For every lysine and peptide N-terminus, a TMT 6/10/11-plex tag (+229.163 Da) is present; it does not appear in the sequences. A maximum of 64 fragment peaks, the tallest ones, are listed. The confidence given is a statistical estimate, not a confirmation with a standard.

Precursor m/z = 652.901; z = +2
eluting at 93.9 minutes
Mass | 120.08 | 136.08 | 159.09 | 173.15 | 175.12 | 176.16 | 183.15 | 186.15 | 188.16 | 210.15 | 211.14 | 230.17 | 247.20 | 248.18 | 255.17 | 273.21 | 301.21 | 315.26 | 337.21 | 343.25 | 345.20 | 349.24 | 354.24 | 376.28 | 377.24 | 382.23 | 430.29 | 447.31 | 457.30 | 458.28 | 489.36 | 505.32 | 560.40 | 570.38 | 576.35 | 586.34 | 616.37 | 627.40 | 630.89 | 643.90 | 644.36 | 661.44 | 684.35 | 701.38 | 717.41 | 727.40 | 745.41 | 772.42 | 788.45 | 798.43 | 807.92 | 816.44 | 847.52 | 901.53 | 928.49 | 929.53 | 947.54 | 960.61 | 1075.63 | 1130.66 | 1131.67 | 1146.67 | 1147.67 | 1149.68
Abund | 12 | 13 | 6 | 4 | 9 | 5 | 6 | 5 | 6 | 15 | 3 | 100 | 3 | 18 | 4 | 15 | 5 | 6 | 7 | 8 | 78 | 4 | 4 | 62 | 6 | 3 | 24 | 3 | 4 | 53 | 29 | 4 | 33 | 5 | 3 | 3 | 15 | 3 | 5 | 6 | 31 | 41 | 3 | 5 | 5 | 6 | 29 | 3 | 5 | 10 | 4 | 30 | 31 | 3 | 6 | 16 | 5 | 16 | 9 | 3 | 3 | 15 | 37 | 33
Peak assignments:
* 376.28 = y1 +K
* 489.36 = y2 +L
* 560.40 = y3 +A
* 661.44 = y4 +T
* 847.52 = y5 +W
* 960.61 = y6 +L
* 345.20 = b1 +D
* 458.28 = b2 +L
* 644.36 = b3 +W
* 745.41 = b4 +T
* 816.44 = b5 +A
* 929.53 = b6 +L
* 727.40 = b4-H2O
* 798.43 = b5-H2O
* 430.29 = a2
* 616.37 = a3
* 717.41 = a4
* 788.45 = a5
* 901.53 = a6
* 643.90 = precursor-H2O++
* 159.09 = Imm-W
* 230.17 = tag ion
Plausible peptides:
1) DLWTALK - 0.99
Formula: C56[13C]8H103N11[15N]2O15; Calculated monoisotopic mass: 1303.7906 Da; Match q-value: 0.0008; Measured neutral mass: 1303.787 Da; Residues the ladder does not order: none

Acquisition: The biological source of the sample is Drosophila melanogaster. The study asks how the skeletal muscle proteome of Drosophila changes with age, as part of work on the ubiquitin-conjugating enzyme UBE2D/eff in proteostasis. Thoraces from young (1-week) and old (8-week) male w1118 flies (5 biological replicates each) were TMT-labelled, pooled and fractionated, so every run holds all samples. Sample conditions: run type: fraction series; strain: w1118; material: thorax (skeletal muscle), male; mixed conditions: age 1 week and 8 weeks; fraction: 8. Protease used: trypsin. Fragmentation: HCD; instrument: Orbitrap Fusion.